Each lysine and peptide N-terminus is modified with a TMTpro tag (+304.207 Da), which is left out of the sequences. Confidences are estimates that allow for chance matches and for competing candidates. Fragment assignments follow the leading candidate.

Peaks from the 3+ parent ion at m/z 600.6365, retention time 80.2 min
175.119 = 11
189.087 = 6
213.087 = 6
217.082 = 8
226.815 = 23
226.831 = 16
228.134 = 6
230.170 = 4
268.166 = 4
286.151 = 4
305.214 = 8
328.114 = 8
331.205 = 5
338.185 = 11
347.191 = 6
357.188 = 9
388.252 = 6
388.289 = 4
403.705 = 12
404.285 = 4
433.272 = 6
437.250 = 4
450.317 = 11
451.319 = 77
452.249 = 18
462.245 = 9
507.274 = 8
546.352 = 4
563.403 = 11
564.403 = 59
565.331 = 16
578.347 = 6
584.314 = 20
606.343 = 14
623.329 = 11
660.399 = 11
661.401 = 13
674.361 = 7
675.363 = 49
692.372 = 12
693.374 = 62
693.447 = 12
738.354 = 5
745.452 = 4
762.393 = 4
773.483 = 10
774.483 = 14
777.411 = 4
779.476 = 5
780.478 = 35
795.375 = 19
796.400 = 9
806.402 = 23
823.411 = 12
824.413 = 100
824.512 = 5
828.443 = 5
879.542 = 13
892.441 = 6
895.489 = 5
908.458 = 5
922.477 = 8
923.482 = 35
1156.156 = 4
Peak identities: 175.119 (y_1 +R), 437.250 (y_3 +YV), 623.329 (y_4 +W), 738.354 (y_5 +D), 795.375 (y_6 +G), 908.458 (y_7 +I), 452.249 (b_1 +M[Oxidation]), 565.331 (b_2 +L), 777.411 (b_4 +PD), 892.441 (b_5 +D), 828.443 (b_5-CH4SO), 305.214 (intact tag)
Match: M[Oxidation]LPDDIGDWYVR
Confidence: 90%
Mods: oxidation on M1
Chemical formula: C75[13C]7H123N17[15N]2O24S
Bond coverage: 9 of 11
Precursor neutral mass: 1798.888 Da

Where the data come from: enzyme=trypsin. Instrument = Orbitrap Fusion Lumos.